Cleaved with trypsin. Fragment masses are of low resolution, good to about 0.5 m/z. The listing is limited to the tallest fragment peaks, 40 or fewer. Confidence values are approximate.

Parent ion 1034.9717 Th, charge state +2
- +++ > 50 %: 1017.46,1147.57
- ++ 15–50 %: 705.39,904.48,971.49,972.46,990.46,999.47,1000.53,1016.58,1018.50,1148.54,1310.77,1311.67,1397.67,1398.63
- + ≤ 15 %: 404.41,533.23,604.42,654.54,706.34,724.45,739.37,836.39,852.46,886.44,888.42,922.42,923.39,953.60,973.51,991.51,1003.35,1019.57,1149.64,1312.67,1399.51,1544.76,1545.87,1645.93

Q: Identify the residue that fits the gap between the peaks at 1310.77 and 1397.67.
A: Observed difference: 86.90. Matching residue: serine (S). Residue mass: 87.03.

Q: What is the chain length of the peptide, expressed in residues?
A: The peptide has 17 residues.

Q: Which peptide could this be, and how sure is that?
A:
1. M[Oxidation]FETFSYLPTMTAEQTR: 99%

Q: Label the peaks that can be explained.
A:
404.41,y3
533.23,y4
604.42,y5
705.39,y6
706.34,y6 iso1
836.39,y7
888.42,y15(2+)
904.48,b7-H2O
922.42,b7
923.39,b7 iso1
1017.46,b8-H2O or y9-NH3
1147.57,y10
1148.54,y10 iso1
1310.77,y11
1311.67,y11 iso1
1397.67,y12
1398.63,y12 iso1
1544.76,y13
1545.87,y13 iso1
1645.93,y14

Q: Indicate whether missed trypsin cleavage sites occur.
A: None present.